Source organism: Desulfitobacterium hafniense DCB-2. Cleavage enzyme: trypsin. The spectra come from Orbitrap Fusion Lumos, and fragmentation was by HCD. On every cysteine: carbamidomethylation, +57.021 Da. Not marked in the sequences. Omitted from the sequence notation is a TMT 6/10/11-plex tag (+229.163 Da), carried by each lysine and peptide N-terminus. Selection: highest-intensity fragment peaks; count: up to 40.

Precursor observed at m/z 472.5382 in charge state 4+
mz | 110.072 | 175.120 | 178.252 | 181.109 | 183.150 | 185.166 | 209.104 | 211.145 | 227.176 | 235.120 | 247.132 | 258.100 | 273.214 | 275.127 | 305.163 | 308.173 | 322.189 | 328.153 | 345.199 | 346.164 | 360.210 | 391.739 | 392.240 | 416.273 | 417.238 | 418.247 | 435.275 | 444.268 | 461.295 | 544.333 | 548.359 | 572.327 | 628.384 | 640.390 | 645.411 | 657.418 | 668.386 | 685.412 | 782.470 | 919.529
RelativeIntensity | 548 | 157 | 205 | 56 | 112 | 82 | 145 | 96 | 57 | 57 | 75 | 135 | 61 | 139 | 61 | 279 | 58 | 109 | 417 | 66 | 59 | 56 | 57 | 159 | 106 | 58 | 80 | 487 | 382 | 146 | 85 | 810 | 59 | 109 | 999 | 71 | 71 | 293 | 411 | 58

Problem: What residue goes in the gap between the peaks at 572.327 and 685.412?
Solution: A difference of 113.085 is observed; it matches leucine or isoleucine (L/I), residue mass 113.084.

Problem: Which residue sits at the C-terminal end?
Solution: That is arginine (R).

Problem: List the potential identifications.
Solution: DVQLIVAHHPILFR, high, 99%

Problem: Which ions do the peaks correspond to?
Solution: y1 +R (175.120); y2 +F (322.189); y3 +L (435.275); y4 +I (548.359); y5 +P (645.411); y6 +H (782.470); y6++ (391.739); y7 +H (919.529); b1 +D (345.199); b2 +V (444.268); b3 +Q (572.327); b4 +L (685.412); y2-NH3 (305.163); y3-NH3 (418.247); y5-NH3 (628.384); b4-NH3 (668.386); a2 (416.273); a3 (544.333); a4 (657.418); internal AH-CO (181.109); internal PI-CO (183.150); internal AH (209.104); internal PI (211.145); internal LI (227.176); internal HP (235.120); internal HH-CO (247.132); internal HH (275.127); internal VAH (308.173); internal AHH (346.164); immonium H (110.072)

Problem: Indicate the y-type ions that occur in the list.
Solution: y1, y2, y3, y4, y5, y6 and y7.

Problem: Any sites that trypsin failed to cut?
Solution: It has none.